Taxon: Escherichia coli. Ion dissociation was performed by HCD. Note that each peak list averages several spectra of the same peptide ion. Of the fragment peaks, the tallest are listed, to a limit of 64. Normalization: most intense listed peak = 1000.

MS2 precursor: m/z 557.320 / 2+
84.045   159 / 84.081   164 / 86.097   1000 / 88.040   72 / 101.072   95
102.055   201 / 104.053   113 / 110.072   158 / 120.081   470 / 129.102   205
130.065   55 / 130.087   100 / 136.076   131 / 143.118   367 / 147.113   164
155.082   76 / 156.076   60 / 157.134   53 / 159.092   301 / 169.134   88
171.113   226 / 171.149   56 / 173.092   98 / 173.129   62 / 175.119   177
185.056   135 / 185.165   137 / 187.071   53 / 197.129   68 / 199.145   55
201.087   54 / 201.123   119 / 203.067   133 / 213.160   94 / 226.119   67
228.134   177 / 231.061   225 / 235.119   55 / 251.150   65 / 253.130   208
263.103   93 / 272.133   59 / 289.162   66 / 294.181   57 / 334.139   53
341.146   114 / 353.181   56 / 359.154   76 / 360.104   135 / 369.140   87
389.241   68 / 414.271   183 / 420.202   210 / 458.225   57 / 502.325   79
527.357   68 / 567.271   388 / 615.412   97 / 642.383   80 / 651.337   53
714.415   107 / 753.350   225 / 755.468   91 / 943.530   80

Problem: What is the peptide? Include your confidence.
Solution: VAGMLDLPVAK 0.99

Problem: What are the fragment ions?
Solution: 84.081 -> K-NH3 immonium, 86.097 -> L/I immonium, 88.040 -> D immonium, 104.053 -> M immonium, 129.102 -> y1-H2O, 130.087 -> y1-NH3, 143.118 -> a2, 147.113 -> y1, 171.113 -> b2, 201.123 -> y2-NH3, 228.134 -> b3, 414.271 -> y4, 527.357 -> y5, 642.383 -> y6, 755.468 -> y7, 943.530 -> y9

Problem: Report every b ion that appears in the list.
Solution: b2 and b3.

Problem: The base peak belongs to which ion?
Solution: For m/z 86.097, the assignment is L/I immonium: the immonium ion of leucine or isoleucine.

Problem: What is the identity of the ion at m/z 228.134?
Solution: m/z 228.134 is due to b3, that is, the first 3 residues (VAG), charge 1+.

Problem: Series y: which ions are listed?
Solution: y1, y4, y5, y6, y7 and y9.